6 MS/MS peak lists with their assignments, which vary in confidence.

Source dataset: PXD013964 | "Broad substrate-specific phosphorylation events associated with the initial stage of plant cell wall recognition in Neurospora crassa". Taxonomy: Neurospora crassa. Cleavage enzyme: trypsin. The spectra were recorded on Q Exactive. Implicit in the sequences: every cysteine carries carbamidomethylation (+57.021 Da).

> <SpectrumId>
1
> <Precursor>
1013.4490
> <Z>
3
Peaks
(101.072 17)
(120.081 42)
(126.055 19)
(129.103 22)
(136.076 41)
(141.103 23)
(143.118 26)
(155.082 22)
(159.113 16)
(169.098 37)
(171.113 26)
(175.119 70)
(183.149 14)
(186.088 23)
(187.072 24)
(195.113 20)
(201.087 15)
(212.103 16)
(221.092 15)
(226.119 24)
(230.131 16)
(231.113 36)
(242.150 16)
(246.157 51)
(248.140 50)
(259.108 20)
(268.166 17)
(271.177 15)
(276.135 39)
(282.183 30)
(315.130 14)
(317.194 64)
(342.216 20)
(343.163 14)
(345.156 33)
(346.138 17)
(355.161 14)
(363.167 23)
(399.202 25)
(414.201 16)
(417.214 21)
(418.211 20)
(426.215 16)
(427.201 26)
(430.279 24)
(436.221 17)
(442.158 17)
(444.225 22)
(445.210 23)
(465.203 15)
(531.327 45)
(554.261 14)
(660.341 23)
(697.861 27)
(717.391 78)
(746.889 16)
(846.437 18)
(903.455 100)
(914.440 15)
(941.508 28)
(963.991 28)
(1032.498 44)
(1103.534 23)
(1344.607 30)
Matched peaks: y_1 +R = 175.119; y_2 +A = 246.157; y_3 +A = 317.194; y_4 +L = 430.279; y_5 +T = 531.327; y_7 +GE = 717.391; y_8 +E = 846.437; y_9 +G = 903.455; y_10 +E = 1032.498; y_11 +A = 1103.534; b_2 +GL = 171.113; b_3 +A = 242.150; y_14-H3PO4 = 1344.607; b_7-NH3 = 554.261; a_2 = 143.118; AGG internal = 186.088; PAL internal = 282.183; GGLD internal = 343.163
Suggested sequence: GLAGASNPALMAGGLDAEGS(ph)DAEGEGETLAAR 80% / GLAGAS(ph)NPALMAGGLDAEGSDAEGEGETLAAR 5%
From protein: Uncharacterized protein (NCU08420, Q7SBY8)
Taxon: Neurospora crassa
Measured neutral mass: 3037.325 Da

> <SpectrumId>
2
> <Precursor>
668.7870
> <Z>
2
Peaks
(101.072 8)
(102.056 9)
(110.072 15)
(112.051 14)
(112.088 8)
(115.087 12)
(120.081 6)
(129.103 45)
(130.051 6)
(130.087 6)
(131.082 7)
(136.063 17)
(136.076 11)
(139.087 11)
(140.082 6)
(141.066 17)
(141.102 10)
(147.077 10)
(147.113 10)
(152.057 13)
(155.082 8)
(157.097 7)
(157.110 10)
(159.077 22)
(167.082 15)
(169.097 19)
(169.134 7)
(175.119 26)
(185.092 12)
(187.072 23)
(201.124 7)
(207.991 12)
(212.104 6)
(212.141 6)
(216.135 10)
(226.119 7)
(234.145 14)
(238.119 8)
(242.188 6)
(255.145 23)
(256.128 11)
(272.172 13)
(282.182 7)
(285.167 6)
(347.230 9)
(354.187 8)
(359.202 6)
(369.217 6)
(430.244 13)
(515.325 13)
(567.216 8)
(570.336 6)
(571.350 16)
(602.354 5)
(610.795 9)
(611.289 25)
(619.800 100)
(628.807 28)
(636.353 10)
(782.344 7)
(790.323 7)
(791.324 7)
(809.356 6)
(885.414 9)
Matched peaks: y_1 +R = 175.119; y_2 +P = 272.172; y_3 +S = 359.202; y_4 +A = 430.244; y_7 +YYE = 885.414; b_2 +RQ = 285.167; y_1-H2O = 157.110; y_2-NH3 = 255.145; b_3-H3PO4 = 354.187; b_6-H3PO4 = 809.356; precursor-H3PO4++ = 619.800; ASP-H2O internal = 238.119; ASP internal = 256.128; imm Q = 101.072; imm E = 102.056; imm R-NH3 = 112.088; imm Y = 136.076
Suggested sequence: RQS(ph)YYEASPR 99%
Theoretical neutral mass: 1335.5609 Da
Precursor mass error: -1.1 ppm
From protein: SH3 domain-containing protein (NCU07012, Q7S8D4)
Taxon: Neurospora crassa
Measured neutral mass: 1335.559 Da

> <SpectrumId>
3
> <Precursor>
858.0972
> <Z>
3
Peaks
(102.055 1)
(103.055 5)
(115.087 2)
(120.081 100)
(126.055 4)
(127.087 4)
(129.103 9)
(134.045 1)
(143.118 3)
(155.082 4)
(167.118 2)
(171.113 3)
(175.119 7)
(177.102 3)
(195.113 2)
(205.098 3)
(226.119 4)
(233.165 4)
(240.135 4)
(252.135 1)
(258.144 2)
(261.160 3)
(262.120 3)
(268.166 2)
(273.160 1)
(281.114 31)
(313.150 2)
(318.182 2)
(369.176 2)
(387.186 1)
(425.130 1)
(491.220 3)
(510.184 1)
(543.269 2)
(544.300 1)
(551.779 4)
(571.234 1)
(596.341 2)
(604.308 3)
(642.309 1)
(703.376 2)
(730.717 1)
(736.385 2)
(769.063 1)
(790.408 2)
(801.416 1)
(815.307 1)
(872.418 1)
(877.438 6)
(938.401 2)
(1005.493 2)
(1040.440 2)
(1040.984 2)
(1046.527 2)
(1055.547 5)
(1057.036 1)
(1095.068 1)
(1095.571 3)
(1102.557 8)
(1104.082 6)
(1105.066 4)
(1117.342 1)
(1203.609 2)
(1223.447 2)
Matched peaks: y_1 +R = 175.119; y_4 +SND = 491.220; y_5 +I = 604.308; y_6 +V = 703.376; y_7 +S = 790.408; y_8 +S = 877.438; y_9 +Q = 1005.493; y_10 +P = 1102.557; y_10++ = 551.779; b_2 +LG = 171.113; b_3 +P = 268.166; y_10-NH3++ = 543.269; y_20-H3PO4++ = 1055.547; y_21-H3PO4++ = 1104.082; b_11-NH3 = 1046.527; a_2 = 143.118; GPP internal = 252.135; PQS internal = 313.150; PPSS internal = 369.176
Suggested sequence: LGPPPSSSRPSLLT(ph)PQSSVISNDR 40% / LGPPPSSSRPS(ph)LLTPQSSVISNDR 20% / LGPPPS(ph)SSRPSLLTPQSSVISNDR 15% / LGPPPSS(ph)SRPSLLTPQSSVISNDR 10%
Measured neutral mass: 2571.270 Da

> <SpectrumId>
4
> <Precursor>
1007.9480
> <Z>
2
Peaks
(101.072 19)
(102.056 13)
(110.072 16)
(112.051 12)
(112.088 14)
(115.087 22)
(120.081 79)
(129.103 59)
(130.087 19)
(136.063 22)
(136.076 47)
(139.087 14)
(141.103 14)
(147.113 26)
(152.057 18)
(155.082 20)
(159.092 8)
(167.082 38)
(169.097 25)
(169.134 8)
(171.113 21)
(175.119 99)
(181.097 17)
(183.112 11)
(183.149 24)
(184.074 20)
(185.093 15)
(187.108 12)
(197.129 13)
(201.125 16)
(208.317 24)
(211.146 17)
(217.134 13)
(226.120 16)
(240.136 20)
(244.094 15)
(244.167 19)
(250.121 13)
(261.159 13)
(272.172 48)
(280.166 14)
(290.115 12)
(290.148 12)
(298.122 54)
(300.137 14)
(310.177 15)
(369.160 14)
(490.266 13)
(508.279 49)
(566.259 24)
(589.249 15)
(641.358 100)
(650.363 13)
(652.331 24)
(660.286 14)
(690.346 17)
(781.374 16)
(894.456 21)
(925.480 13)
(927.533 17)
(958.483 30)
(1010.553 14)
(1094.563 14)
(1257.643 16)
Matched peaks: y_1 +K = 147.113; y_2 +Y = 310.177; y_4 +PT = 508.279; y_6 +GS = 652.331; y_7 +E = 781.374; y_8 +I = 894.456; y_10 +TV = 1094.563; y_11 +Y = 1257.643; y_1-H2O = 129.103; y_1-NH3 = 130.087; y_4-H2O = 490.266; b_3-H3PO4 = 290.115; b_6-H3PO4 = 589.249; b_7-H3PO4 = 660.286; PMA internal = 300.137; imm E = 102.056; imm Y = 136.076
Suggested sequence: GYS(ph)PMAAYTVIEGSPTYK 99%
Theoretical neutral mass: 2013.8795 Da
Precursor mass error: +1.0 ppm
From protein: Transcription factor MST12 (pp-1, Q1K623)
Taxon: Neurospora crassa
Measured neutral mass: 2013.881 Da

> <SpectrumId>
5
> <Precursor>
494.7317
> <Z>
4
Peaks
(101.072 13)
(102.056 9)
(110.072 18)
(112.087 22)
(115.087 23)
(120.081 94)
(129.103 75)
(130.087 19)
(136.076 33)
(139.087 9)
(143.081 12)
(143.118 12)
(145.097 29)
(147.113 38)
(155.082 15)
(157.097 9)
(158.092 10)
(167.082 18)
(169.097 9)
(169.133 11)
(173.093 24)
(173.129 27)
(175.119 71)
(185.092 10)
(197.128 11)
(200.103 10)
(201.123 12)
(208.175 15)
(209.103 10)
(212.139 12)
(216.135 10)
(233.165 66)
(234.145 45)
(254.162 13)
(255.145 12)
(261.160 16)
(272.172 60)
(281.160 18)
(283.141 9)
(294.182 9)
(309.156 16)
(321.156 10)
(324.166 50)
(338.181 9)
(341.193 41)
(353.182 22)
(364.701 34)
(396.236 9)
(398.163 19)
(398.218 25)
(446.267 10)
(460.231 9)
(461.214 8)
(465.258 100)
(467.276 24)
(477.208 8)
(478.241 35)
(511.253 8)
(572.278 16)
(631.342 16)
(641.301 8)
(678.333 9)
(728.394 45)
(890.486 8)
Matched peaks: y_1 +R = 175.119; y_2 +P = 272.172; b_2 +AA = 143.081; b_3 +G = 200.103; y_1-NH3 = 158.092; y_2-H2O = 254.162; y_2-NH3 = 255.145; y_3-H3PO4 = 341.193; b_5-H2O = 324.166; a_2 = 115.087; imm R-NH3 = 112.087; imm F = 120.081
Suggested sequence: AAGAAAATSRLTGGSM(ox)FS(ph)PR 85%
Theoretical neutral mass: 1974.8983 Da
Precursor mass error: -0.3 ppm
From protein: Peroxisome assembly protein 12 (pex12, Q7S8U0)
Taxon: Neurospora crassa
Measured neutral mass: 1974.898 Da

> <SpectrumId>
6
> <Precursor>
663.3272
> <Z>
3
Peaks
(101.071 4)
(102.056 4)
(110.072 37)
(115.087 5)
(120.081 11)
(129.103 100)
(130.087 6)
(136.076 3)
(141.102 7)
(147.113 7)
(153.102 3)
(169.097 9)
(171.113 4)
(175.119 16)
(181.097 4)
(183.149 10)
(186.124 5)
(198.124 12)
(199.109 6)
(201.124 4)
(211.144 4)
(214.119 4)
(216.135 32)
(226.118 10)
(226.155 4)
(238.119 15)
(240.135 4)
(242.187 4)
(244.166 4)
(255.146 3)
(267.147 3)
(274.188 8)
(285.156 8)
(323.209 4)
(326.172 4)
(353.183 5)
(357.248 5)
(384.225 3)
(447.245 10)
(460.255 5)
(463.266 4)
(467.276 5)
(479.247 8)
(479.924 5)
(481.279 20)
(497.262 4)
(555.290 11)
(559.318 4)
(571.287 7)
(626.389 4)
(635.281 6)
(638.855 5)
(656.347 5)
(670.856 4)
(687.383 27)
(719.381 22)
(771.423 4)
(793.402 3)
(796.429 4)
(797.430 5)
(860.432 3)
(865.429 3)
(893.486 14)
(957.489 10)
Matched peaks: y_1 +R = 175.119; y_5 = 635.281; y_7 +PK = 860.432; y_8 +P = 957.489; y_8++ = 479.247; y_12++ = 670.856; y_13++ +P = 719.381; b_2 +SK = 216.135; y_5-CH4SO = 571.287; y_7-CH4SO = 796.429; y_8-CH4SO = 893.486; y_8-CH4SO++ = 447.245; y_12-CH4SO++ = 638.855; y_13-CH4SO++ = 687.383; b_2-H2O = 198.124; b_2-NH3 = 199.109; b_3-H3PO4 = 285.156; KPP internal = 323.209; PPGT internal = 353.183; PGTK internal = 384.225; PPGTK internal = 481.279; imm E = 102.056
Suggested sequence: SKS(ph)PAPPGTKPPKPESM(ox)R 85% / S(ph)KSPAPPGTKPPKPESM(ox)R 5%
Theoretical neutral mass: 1986.9598 Da
Precursor mass error: -0.0 ppm
From protein: Adenylyl cyclase-associated protein (NCU08008, Q7SAN3)
Taxon: Neurospora crassa
Measured neutral mass: 1986.960 Da